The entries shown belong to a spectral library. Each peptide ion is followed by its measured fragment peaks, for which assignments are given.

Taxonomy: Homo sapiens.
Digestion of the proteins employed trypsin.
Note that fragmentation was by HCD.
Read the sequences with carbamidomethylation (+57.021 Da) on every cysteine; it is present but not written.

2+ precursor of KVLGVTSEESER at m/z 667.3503
* [101.071:46]
* [101.108:69] a1
* [102.056:29] imm. E
* [104.053:30]
* [110.072:60]
* [112.087:10] imm. R-17
* [129.066:12]
* [129.102:999]
* [130.086:12]
* [132.077:35]
* [136.076:10]
* [147.113:48]
* [158.093:11] y1-17
* [160.043:13]
* [167.055:20]
* [173.129:10] int(VT-28)
* [175.119:140] y1
* [178.053:65]
* [183.149:128]
* [185.093:12]
* [185.165:36]
* [197.128:13]
* [197.164:92]
* [199.072:10]
* [200.139:25]
* [200.176:34] a2
* [201.123:10] int(VT)
* [210.160:44] b2-18
* [211.144:43] b2-17
* [223.155:11]
* [226.082:23]
* [226.156:25]
* [228.134:27]
* [228.170:115] b2
* [238.120:13]
* [242.151:20]
* [243.110:26]
* [244.165:146]
* [251.152:12]
* [270.182:20] int(VLG)
* [285.011:10]
* [296.161:11]
* [313.186:11]
* [313.260:37] a3
* [323.244:67] b3-18
* [341.254:80] b3
* [355.071:23]
* [355.161:13]
* [355.200:13]
* [359.027:134]
* [371.238:37]
* [391.192:48] y3
* [394.244:44]
* [398.277:22] b4
* [454.231:27]
* [469.349:50] a5
* [491.276:11]
* [497.345:57] b5
* [520.236:46] y4
* [539.803:146]
* [553.782:10]
* [623.321:12]
* [625.328:12]
* [637.342:11]
* [649.269:38]
* [658.337:60]
* [663.328:13]
* [685.359:82]
* [727.857:12]
* [736.310:102] y6
* [775.391:13]
* [795.908:26]
* [796.427:12]
* [814.447:11]
* [827.906:35]
* [837.356:348] y7
* [856.326:21]
* [890.427:12]
* [936.429:79] y8
* [981.544:39]
* [993.447:439] y9
* [1021.453:23]
* [1078.590:12]
* [1079.597:23]
* [1088.539:12]
* [1089.514:12] y10-17
* [1106.531:727] y10
* [1205.602:195] y11
How sure: 99%

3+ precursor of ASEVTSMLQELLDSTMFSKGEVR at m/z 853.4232
* [101.071:127] imm. Q
* [102.055:497] imm. E
* [104.053:178] imm. M
* [110.071:45]
* [113.071:105]
* [120.081:241] imm. F
* [128.107:35]
* [129.102:226]
* [130.050:40]
* [131.081:154] a2
* [136.075:221]
* [138.054:41]
* [141.065:432] b2-18
* [143.080:38]
* [147.113:114]
* [159.076:326] b2
* [159.090:48]
* [175.119:270] y1
* [183.112:147] int(VT-18)
* [185.164:56]
* [191.084:35] int(SM-28)
* [199.070:209] int(SE-18)
* [199.180:37] int(LL-28)
* [201.122:299] int(VT)
* [211.107:56] int(EV-18)
* [213.086:35]
* [217.081:138] int(SE)
* [219.079:43] int(SM)
* [225.122:46]
* [227.174:125] int(LL)
* [229.117:161] int(EV)
* [230.114:43] int(QE-28)
* [242.112:150]
* [242.148:198] int(LQ)
* [245.131:40] int(ML)
* [258.107:147] int(QE)
* [270.108:999] b3-18
* [270.139:59]
* [274.186:233] y2
* [288.118:635] b3
* [302.116:153] int(TSM-18)
* [312.155:57]
* [316.149:138] int(SEV)
* [320.126:125] int(TSM)
* [332.162:42] int(SML)
* [354.166:107]
* [359.190:165] a4
* [369.173:51] b4-18
* [371.150:41]
* [371.191:289] int(LQE)
* [381.173:105]
* [387.186:180] b4
* [399.184:59]
* [460.252:226] y4
* [470.219:38] b5-18
* [484.275:41] int(LQEL)
* [488.233:111] b5
* [571.262:39]
* [571.785:44]
* [588.341:126] y5
* [589.259:92]
* [672.295:51]
* [675.379:260] y6
* [685.340:129] y12^2+
* [741.877:135] y13^2+
* [742.383:139] y13^2+ 13C
* [803.382:44]
* [806.401:187] y14^2+
* [822.437:288] y7
* [861.421:192] y15-18^2+
* [861.922:329] y15-17^2+
* [870.434:235] y15^2+
* [913.419:36]
* [920.449:50]
* [926.974:398] y16^2+
* [945.682:45]
* [953.489:196] y8
* [954.478:55]
* [968.509:39]
* [992.493:233] y17^2+
* [992.982:145]
* [1027.979:50]
* [1032.527:39]
* [1036.016:302] y18^2+
* [1054.522:169] y9
* [1055.540:60]
* [1077.515:41] y19-18^2+
* [1078.526:61]
* [1086.533:593] y19^2+
* [1105.570:48]
* [1112.938:40]
* [1136.047:153]
* [1141.556:447] y10
* [1143.551:45]
* [1256.588:572] y11
* [1369.669:443] y12
* [1482.753:247] y13
* [1483.727:143]
* [1611.804:215] y14
* [1612.766:130]
How sure: 99%

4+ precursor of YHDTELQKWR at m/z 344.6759
* [110.072:209] imm. H
* [110.078:20]
* [119.050:243]
* [129.045:32]
* [129.053:481]
* [129.067:36]
* [129.096:21]
* [129.103:338]
* [130.050:135]
* [131.070:19]
* [131.118:143]
* [133.087:273]
* [133.843:20]
* [136.067:26]
* [136.077:564] imm. Y
* [136.366:19]
* [138.225:16]
* [140.659:17]
* [147.045:181]
* [153.066:20]
* [157.109:22] y1-18
* [159.092:30] imm. W
* [161.447:22]
* [171.077:26]
* [175.120:399] y1
* [177.113:110]
* [183.099:25]
* [197.130:168]
* [199.183:33]
* [202.088:25]
* [215.141:31]
* [222.124:33]
* [225.124:149]
* [239.090:219]
* [239.151:67]
* [240.135:208]
* [242.151:197] int(LQ)
* [245.151:26] y3^2+
* [253.095:176] int(HD)
* [253.774:25]
* [256.109:30]
* [257.163:26] int(QK)
* [273.136:36] a2
* [283.178:25]
* [284.103:203]
* [284.973:34]
* [292.108:33]
* [292.144:32]
* [300.174:63]
* [300.669:167] y4-17^2+
* [301.132:659] b2
* [301.165:60]
* [302.987:124]
* [308.136:55]
* [318.120:40]
* [326.147:186]
* [327.081:35]
* [327.160:43]
* [327.203:841]
* [336.131:53]
* [348.205:38]
* [353.184:42]
* [361.200:999] y2
* [364.125:50]
* [365.725:235] y5^2+
* [382.141:62]
* [398.148:40] b3-18
* [399.131:110]
* [408.220:33]
* [416.158:251] b3
* [417.173:26]
* [421.241:134] y6-18^2+
* [482.167:65]
* [489.296:891] y3
* [499.197:209] b4-18
* [517.208:390] b4
* [529.439:35]
* [534.234:48]
* [545.868:34]
* [600.328:139] y4-17
* [617.355:320] y4
* [628.242:46] b5-18
* [646.251:178] b5
* [709.157:36]
* [780.049:41]
* [1239.390:38]
* [1392.939:34]
How sure: 99%

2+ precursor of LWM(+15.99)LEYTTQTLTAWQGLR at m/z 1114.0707
* [110.072:154]
* [158.093:32] y1-17
* [159.093:83] imm. W
* [175.120:272] y1
* [197.130:34]
* [212.104:82]
* [233.132:39] int(M(+15.99)L-28)
* [252.111:69]
* [253.098:40]
* [261.128:109] int(M(+15.99)L)
* [262.153:88]
* [288.204:40] y2
* [300.172:90] b2
* [334.123:82] int(WM(+15.99))
* [345.226:440] y3
* [355.215:42]
* [390.172:119] int(M(+15.99)LE)
* [409.220:32]
* [437.217:116]
* [447.209:328] b3
* [455.275:35] y4-18
* [456.260:32] y4-17
* [473.286:511] y4
* [474.281:125]
* [475.202:32]
* [503.258:42]
* [532.298:39] a4
* [551.261:163]
* [558.240:71]
* [560.293:110] b4
* [576.252:43] int(WM(+15.99)LE)
* [625.333:99] b5-64
* [637.353:32]
* [644.317:31]
* [659.366:999] y5
* [661.348:118]
* [664.347:182]
* [689.338:245] b5
* [730.404:660] y6
* [758.420:119]
* [762.358:32]
* [772.370:40]
* [779.376:108]
* [788.403:104] b6-64
* [831.451:849] y7
* [831.603:37]
* [836.989:37]
* [845.452:42]
* [846.451:74]
* [852.404:244] b6
* [878.443:102]
* [889.447:38] b7-64
* [932.484:164]
* [935.447:82]
* [944.534:401] y8
* [953.457:88] b7
* [954.445:55]
* [959.501:97]
* [959.836:83]
* [960.178:32]
* [991.536:36]
* [992.519:33]
* [1036.486:36] b8-18
* [1037.503:41]
* [1045.582:658] y9
* [1053.948:64]
* [1054.523:82]
* [1105.585:39]
* [1109.974:131]
* [1110.179:161]
* [1110.387:111]
* [1110.782:37]
* [1111.588:70]
* [1121.576:72]
* [1164.561:33]
* [1172.367:53]
* [1173.641:289] y10
* [1197.140:39]
* [1201.670:143]
* [1202.147:92]
* [1202.693:172]
* [1225.402:36]
* [1225.656:88]
* [1226.400:40]
* [1248.658:32]
* [1251.662:35]
* [1253.662:40]
* [1259.672:40]
* [1260.152:35]
* [1274.681:229] y11
* [1275.705:163]
* [1282.678:43]
* [1343.693:35]
* [1344.191:71]
* [1344.717:40]
* [1375.740:389] y12
* [1438.738:68]
* [1538.801:220] y13
* [1550.753:32] b13-18
* [1667.844:36] y14
How sure: 99%